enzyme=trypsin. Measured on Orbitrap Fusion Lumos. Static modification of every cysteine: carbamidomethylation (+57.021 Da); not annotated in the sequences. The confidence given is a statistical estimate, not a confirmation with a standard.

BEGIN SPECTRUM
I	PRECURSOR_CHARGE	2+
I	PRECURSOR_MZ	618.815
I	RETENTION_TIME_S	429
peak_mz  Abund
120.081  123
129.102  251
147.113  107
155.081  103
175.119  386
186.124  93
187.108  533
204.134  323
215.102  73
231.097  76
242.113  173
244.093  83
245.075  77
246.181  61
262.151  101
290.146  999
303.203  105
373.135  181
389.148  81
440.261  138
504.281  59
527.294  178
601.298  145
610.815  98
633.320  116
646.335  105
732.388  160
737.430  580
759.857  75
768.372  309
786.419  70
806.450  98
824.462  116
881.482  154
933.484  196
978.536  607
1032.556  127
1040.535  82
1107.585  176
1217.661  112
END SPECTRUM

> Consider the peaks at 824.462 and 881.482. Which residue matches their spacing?
gap=57.020; residue=glycine (G); residue mass=57.021

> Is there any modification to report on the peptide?
None to report.

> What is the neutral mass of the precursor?
1235.615 Da, found by subtracting 1.00728 from the m/z and multiplying the difference by 2.

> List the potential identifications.
#1 EEPGSPLSPAPR, almost certain, 99%

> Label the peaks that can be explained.
* 175.119 = y1
* 231.097 = a2
* 242.113 = int(PGS)
* 440.261 = y4
* 527.294 = y5
* 737.430 = y7
* 806.450 = y8-H2O
* 824.462 = y8
* 881.482 = y9
* 978.536 = y10
* 1107.585 = y11

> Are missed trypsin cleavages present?
Zero missed sites.

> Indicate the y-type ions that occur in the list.
y1, y4, y5, y7, y8, y9, y10 and y11.

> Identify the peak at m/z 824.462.
That's y8 at m/z 824.462, in other words the last 8 residues (SPLSPAPR), charge 1+.